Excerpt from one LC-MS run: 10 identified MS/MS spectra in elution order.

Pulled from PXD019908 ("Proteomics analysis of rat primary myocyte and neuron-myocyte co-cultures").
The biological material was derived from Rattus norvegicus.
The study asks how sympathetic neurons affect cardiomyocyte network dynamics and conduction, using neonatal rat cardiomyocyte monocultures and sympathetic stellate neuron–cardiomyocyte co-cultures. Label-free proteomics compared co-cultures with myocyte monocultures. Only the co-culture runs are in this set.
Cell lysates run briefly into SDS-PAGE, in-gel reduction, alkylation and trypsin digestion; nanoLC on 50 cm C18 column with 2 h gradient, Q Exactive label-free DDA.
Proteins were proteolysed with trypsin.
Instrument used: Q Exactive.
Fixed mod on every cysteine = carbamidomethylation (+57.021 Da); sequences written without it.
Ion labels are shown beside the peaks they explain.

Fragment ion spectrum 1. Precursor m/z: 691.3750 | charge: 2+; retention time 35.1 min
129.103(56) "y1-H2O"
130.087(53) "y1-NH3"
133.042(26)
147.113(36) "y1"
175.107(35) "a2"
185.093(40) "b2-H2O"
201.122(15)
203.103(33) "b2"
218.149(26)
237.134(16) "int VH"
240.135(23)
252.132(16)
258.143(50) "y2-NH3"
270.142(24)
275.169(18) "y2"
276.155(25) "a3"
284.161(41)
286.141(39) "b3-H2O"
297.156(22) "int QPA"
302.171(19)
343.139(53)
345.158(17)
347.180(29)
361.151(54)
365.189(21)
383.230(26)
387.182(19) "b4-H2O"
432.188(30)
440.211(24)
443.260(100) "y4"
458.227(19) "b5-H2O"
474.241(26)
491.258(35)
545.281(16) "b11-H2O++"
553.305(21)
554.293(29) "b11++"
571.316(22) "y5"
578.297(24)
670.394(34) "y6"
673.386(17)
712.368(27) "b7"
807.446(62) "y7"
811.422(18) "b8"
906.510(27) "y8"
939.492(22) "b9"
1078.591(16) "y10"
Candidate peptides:
1. TTTTAVHVQPAQK, secure
Measured neutral mass: 1380.735 Da

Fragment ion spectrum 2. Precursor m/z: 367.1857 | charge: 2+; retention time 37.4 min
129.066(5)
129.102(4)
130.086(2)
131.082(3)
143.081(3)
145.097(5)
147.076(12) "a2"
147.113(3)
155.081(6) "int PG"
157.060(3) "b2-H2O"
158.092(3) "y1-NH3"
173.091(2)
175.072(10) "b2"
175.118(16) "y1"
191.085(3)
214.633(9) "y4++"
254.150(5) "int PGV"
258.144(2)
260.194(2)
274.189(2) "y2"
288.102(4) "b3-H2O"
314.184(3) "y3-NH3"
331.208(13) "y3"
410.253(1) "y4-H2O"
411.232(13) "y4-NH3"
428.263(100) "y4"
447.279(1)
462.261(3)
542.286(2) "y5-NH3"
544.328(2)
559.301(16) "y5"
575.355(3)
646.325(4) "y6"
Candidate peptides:
1. SSMPGVR, secure
Measured neutral mass: 732.357 Da

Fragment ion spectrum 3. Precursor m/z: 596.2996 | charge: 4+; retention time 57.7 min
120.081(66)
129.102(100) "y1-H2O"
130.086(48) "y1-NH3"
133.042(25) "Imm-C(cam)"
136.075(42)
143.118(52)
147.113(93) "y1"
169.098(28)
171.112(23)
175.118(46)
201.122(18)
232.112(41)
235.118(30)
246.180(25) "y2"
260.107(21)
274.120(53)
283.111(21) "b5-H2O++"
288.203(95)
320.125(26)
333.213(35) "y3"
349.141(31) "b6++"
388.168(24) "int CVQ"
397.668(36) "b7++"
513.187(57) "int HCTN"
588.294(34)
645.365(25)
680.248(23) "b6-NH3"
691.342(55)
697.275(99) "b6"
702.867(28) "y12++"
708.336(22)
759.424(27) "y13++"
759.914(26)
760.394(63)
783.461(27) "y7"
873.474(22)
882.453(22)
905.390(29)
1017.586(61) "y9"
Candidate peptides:
1. SPHCTNPALCVQPHHITVSVK, probable
Measured neutral mass: 2381.169 Da

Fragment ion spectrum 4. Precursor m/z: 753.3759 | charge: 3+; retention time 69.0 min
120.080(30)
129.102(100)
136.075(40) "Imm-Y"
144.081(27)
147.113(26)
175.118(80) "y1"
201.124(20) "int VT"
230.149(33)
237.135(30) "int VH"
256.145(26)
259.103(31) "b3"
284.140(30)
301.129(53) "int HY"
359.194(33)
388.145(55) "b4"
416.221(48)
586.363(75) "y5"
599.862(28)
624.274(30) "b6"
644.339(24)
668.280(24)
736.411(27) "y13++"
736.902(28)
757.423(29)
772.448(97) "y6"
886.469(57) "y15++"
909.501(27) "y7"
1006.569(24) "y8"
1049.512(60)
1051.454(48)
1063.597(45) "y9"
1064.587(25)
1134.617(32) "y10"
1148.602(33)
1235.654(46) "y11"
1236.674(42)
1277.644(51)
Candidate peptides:
1. SGNEVHYHVTAGPHWGQLLR, secure
Measured neutral mass: 2257.106 Da

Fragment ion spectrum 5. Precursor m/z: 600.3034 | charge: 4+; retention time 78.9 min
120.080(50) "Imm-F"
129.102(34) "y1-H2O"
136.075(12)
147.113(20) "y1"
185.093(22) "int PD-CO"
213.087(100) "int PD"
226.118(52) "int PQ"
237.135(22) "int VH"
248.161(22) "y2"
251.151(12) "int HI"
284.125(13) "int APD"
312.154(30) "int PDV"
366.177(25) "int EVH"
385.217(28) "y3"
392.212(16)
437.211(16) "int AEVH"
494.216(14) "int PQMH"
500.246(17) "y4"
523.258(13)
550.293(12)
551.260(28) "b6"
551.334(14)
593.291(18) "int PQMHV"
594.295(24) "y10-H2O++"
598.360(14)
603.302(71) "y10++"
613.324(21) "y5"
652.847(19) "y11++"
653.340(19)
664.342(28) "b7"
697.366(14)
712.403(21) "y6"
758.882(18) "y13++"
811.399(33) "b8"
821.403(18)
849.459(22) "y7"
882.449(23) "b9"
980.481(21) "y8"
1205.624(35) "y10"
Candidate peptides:
1. GGAEVHIFAPDVPQMHVIDHTK, secure
Measured neutral mass: 2397.184 Da

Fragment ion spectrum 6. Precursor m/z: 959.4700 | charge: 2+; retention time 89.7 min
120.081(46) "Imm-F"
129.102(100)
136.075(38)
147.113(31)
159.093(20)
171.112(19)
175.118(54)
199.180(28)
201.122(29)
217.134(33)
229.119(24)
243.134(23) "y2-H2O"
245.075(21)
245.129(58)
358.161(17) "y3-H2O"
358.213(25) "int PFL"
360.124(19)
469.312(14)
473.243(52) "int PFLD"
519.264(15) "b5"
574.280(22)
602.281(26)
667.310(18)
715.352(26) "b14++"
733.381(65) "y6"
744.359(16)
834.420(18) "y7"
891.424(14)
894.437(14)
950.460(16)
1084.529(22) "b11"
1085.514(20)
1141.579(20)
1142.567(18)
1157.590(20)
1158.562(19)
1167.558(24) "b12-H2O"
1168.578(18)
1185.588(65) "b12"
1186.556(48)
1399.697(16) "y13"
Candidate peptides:
1. KSMTASGNLGHTPFLDEL, probable
Measured neutral mass: 1916.925 Da

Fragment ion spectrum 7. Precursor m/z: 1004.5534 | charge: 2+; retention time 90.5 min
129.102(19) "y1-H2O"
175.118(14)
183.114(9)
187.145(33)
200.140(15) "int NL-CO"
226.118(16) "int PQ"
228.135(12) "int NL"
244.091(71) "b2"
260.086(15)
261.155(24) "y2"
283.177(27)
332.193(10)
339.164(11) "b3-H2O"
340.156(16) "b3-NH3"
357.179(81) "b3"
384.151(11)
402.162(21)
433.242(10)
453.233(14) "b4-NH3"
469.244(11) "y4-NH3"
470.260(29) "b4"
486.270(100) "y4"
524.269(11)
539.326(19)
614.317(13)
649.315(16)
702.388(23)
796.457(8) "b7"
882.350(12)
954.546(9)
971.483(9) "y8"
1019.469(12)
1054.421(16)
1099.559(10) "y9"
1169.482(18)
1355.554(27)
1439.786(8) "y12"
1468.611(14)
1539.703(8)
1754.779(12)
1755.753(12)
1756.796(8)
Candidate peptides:
1. DQLIVNLLKEEQVPQNK, secure
Measured neutral mass: 2007.092 Da

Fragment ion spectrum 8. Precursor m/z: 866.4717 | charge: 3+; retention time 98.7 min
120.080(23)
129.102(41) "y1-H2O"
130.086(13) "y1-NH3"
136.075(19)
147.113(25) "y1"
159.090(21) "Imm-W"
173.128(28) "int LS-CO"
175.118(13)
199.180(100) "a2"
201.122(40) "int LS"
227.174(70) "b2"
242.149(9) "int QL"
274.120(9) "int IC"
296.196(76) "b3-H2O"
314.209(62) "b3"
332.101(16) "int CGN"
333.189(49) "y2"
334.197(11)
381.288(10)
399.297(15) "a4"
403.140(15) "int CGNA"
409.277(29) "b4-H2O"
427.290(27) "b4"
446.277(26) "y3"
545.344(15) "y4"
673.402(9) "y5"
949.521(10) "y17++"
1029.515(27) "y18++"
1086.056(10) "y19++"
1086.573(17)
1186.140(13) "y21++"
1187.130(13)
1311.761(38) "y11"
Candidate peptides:
1. ILSLICGNASEKPTAQQLQVLWK, secure
Measured neutral mass: 2596.393 Da

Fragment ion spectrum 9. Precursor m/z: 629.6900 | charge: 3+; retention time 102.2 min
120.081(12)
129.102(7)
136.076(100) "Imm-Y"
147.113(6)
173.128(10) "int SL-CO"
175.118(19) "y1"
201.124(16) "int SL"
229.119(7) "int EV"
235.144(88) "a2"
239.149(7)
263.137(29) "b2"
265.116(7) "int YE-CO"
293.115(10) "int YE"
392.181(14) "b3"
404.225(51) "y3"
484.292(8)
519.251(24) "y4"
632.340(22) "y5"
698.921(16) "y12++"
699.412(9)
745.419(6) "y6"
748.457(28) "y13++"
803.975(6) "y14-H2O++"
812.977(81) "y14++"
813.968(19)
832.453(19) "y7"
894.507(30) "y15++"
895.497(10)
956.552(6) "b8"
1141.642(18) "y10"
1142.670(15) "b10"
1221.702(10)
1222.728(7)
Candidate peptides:
1. VYEVVRPLVSLLDTQR, secure
Measured neutral mass: 1886.048 Da

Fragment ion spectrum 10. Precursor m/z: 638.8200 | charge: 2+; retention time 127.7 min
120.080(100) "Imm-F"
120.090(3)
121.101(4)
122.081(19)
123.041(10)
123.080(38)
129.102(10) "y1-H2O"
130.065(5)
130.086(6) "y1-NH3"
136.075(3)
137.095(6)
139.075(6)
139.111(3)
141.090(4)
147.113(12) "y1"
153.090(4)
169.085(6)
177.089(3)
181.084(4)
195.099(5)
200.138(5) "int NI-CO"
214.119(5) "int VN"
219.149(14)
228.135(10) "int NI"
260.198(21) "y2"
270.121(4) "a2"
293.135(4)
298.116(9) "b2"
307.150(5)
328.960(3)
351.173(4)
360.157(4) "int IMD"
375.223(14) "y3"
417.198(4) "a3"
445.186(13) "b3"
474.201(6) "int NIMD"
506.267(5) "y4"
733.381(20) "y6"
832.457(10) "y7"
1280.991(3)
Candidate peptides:
1. (-17.03)-QWFVNIMDIK, secure
Measured neutral mass: 1275.625 Da